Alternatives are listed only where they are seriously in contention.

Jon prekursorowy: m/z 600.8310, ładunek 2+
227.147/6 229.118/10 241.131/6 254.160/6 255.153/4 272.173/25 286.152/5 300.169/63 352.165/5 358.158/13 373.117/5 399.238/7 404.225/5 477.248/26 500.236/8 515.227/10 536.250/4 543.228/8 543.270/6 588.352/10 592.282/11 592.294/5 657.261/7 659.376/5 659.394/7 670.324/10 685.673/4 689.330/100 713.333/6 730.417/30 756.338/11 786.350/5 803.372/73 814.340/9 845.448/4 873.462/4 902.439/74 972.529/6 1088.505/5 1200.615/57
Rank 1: IDEIAAALQTR [highly likely]
Theoretical neutral mass: 1199.6510 Da
Error: -3.0 ppm
Explained intensity: 12%
Cleavages seen: 6 of 10
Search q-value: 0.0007
From protein: Polar localization protein TipN (tipN, A0A0H3C899)
Protein positions: 791-801
Species: Caulobacter vibrioides
Order not fixed by the main ion series: I1-D2, A7-L8, Q9-R11
Fragment annotation:
y7	730.42
b3	358.16
y5	588.35
b2	229.12
y9	972.53
y6	659.38
y3	404.23

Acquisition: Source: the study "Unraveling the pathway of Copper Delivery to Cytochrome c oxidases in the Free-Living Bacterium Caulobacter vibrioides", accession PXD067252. The sample derives from Caulobacter vibrioides NA1000. Recorded for this sample: strain: NA1000; material: whole cells. The digest was prepared with trypsin. The spectra were recorded on timsTOF Pro.